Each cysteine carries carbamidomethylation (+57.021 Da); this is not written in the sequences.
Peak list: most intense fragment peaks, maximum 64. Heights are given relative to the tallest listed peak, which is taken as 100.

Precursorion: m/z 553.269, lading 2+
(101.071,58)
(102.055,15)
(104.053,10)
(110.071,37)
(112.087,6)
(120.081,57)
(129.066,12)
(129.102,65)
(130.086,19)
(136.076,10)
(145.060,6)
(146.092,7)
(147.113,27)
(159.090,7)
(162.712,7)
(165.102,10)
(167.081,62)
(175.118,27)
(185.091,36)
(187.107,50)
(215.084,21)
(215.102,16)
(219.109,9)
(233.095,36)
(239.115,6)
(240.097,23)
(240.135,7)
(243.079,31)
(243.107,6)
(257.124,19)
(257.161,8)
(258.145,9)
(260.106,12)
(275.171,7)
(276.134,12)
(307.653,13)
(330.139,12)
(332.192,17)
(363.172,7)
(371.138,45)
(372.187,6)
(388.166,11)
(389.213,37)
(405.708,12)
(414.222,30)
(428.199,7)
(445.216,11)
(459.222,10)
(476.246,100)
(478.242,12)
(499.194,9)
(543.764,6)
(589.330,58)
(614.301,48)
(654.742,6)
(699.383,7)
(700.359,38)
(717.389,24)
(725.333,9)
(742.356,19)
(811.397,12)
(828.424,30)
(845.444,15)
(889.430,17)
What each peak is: 147.113 is y1 | 275.171 is y2 | 332.192 is y3 | 389.213 is y4 | 476.246 is y5 | 589.330 is y6 | 717.389 is y7 | 845.444 is y8 | 129.102 is y1-H2O | 130.086 is y1-NH3 | 257.161 is y2-H2O | 258.145 is y2-NH3 | 372.187 is y4-NH3 | 459.222 is y5-NH3 | 699.383 is y7-H2O | 700.359 is y7-NH3 | 828.424 is y8-NH3 | 414.222 is y8-H2O^2+ | 243.079 is b2-H2O | 371.138 is b3-H2O | 499.194 is b4-H2O | 102.055 is a1 | 233.095 is a2 | 145.060 is int(SG) | 243.107 is int(GGQ) | 257.124 is int(QQ) | 260.106 is int(MQ) | 330.139 is int(SGGQ) | 388.166 is int(MQQ) | 101.071 is Imm-Q | 104.053 is Imm-M
Hits:
  EMQQLSGGQK: 0.99
Mods: none
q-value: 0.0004
Taxon: Homo sapiens
Precursor neutral mass: 1104.523 Da

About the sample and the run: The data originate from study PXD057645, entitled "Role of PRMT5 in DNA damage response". Organism: Homo sapiens. Conditions of this sample: treatment: untreated. Protease used: trypsin. Instrument: Orbitrap Exploris 240, HCD.